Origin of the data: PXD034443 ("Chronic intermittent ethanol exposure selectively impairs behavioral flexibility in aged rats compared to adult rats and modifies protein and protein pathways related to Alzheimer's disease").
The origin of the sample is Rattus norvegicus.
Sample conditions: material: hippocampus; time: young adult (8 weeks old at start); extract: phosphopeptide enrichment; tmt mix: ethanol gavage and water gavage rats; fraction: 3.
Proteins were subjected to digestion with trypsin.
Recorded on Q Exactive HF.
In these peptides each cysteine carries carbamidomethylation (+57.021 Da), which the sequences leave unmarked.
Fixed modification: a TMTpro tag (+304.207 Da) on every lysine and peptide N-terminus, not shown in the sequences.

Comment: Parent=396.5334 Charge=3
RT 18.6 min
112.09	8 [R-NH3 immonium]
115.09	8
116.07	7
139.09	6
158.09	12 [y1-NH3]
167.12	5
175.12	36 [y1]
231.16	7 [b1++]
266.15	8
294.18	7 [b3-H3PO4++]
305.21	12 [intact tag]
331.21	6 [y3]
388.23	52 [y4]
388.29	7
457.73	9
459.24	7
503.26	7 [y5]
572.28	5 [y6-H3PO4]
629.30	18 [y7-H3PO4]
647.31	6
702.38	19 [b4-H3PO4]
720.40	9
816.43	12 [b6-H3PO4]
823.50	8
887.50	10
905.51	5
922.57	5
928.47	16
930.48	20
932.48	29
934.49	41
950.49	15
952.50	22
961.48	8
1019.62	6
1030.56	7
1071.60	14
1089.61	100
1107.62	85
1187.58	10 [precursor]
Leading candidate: RGS(+79.97)DGGVR
Conf.: 99%
PTMs: phosphorylation on S3
Chemical formula: C38[13C]7H80N15[15N]2O18P
Precursor neutral mass: 1186.578 Da